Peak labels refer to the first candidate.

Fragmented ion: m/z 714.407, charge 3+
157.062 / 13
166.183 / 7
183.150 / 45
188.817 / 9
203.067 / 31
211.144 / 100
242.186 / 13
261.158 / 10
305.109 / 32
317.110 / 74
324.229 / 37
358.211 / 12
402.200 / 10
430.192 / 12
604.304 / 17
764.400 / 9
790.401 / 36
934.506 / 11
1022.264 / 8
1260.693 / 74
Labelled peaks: 261.158 y2, 604.304 y5, 790.401 y7, 1260.693 y11, 203.067 b2, 317.110 b3, 430.192 b4, 402.200 a4, 183.150 internal LP-CO, 211.144 internal LP, 242.186 internal IK, 324.229 internal LPL, 358.211 internal PFL
Plausible peptides:
1. SDNLPLIKPFLLSVQSQNK (confidence 0.90)
Mods: none; Calculated monoisotopic mass: 2140.1892 Da; Matched intensity: 84%; Bonds covered: 7 of 18; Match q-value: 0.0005; Protein's organism: Sordaria macrospora; Residues the ladder does not order: S1-D2, P5-K8, P9-L12, S13-V14, Q15-Q17, N18-K19

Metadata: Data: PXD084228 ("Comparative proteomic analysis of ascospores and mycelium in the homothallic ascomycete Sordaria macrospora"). The sample analysed here came from Sordaria macrospora. Conditions of this sample: genotype: wild type; medium: SWG medium. For digestion, trypsin was used. Tandem mass spectra were obtained on Q Exactive HF by means of HCD fragmentation.